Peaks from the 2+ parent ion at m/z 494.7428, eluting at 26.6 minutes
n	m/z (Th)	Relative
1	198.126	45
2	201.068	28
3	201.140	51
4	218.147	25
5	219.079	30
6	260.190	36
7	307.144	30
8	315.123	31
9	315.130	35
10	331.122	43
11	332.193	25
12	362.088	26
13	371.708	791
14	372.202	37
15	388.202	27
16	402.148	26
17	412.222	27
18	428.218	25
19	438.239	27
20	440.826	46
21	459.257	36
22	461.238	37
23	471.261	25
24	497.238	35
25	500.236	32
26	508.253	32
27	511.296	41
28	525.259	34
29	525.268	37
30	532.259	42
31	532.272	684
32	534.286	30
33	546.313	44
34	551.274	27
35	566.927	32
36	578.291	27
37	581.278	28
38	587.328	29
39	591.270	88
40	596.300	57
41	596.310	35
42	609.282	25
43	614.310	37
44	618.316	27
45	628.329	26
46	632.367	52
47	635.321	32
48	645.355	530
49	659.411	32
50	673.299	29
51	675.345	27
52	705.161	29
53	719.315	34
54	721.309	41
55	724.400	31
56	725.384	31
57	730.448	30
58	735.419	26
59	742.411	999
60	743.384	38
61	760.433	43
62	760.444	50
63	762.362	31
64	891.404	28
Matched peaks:
ion	m/z
y2+	218.147
a2+	219.079
internal-AEN	315.130
y3+	332.193
y7++	371.708
y8-H2O++	428.218
y4+	461.238
internal-PLAEN	525.268
y5+	532.272
internal-PLAENA	596.300
y6-NH3+	628.329
y6+	645.355
y7-H2O+	724.400
y7-NH3+	725.384
y7+	742.411
Interpretation: DMPLAENAK (high, 99%)
Elemental formula: C41H69N11O15S
Theoretical neutral mass: 987.4695 Da
Explained intensity: 66%
Bond coverage: 6 of 8
Neutral mass: 987.471 Da
Stretches of unproven order: D1-M2, A8-K9

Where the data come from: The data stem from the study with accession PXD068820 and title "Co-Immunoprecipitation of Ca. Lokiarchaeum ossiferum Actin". Sample source (organism): Candidatus Lokiarchaeum ossiferum. Sample details: material: formaldehyde-crosslinked cell lysate; treatment: IgG beads (control); extract: immunoprecipitation, on-bead digest. Proteolysis was carried out with trypsin. The data come from timsTOF HT.